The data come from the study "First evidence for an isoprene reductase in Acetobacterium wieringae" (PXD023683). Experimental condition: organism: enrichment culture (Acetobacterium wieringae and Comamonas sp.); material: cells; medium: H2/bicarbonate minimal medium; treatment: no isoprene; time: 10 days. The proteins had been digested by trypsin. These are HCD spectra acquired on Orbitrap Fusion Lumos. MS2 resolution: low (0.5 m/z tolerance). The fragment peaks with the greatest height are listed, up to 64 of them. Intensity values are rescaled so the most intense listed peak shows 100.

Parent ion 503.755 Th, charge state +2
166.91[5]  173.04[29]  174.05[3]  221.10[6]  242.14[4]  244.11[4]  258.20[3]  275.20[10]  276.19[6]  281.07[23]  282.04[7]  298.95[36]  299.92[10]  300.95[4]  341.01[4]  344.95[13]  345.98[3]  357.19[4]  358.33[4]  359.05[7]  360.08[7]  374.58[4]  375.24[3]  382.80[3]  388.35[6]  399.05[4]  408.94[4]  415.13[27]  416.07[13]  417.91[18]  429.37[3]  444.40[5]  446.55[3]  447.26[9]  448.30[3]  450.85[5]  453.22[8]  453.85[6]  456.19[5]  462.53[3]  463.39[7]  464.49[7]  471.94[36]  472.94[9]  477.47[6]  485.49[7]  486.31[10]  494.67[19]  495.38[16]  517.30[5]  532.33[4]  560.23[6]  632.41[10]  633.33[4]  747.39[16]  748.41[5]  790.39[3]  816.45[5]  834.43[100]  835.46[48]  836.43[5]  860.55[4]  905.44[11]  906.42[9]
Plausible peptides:
1. TASDDEIKK | 99%
PTMs: none
Calculated monoisotopic mass: 1005.4979 Da
Explained intensity: 46%
Measured neutral mass: 1005.495 Da
Order taken from the database: none
Fragment assignments:
834.43 → y7
835.46 → y7 isotope
173.04 → b2
494.67 → precursor-H2O++
417.91 → y7++
747.39 → y6
905.44 → y8
632.41 → y5
275.20 → y2
453.22 → y8++
388.35 → y3
816.45 → y7-H2O
748.41 → y6 isotope
517.30 → y4
242.14 → b3-H2O
357.19 → b4-H2O
633.33 → y5 isotope
860.55 → b8
258.20 → y2-NH3
375.24 → b4